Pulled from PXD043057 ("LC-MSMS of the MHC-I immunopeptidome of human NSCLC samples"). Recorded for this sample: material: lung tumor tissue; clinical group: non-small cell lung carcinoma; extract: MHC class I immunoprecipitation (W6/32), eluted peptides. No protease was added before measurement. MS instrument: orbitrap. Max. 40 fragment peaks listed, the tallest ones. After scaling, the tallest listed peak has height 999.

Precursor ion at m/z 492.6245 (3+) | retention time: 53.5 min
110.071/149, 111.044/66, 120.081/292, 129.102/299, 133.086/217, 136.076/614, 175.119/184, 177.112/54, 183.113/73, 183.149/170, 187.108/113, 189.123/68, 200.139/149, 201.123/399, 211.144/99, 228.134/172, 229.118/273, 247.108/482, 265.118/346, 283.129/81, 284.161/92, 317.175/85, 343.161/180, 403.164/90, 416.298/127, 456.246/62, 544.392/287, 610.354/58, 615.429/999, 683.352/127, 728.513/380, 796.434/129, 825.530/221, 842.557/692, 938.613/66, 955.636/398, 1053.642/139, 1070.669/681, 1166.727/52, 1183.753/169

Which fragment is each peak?
imm. Y 136.076 | y1 175.119 | y3-NH3^2 200.139 | int. LD-CO 201.123 | int. LN 228.134 | int. LD 229.118 | a2 265.118 | int. DLN 343.161 | y3 416.298 | int. LDLN 456.246 | y4 544.392 | y5 615.429 | y6 728.513 | y7-NH3 825.530 | y7 842.557 | y8-NH3 938.613 | y8 955.636 | y9-NH3 1053.642 | y9 1070.669 | y10-NH3 1166.727 | y10 1183.753

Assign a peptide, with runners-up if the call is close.
EYLDLNIAKKLR, 99%

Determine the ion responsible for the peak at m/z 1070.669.
m/z 1070.669 is due to y9, that is, the last 9 residues (DLNIAKKLR), charge 1+.

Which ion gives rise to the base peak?
The ion at m/z 615.429 is y5, corresponding to the last 5 residues (AKKLR), charge 1+.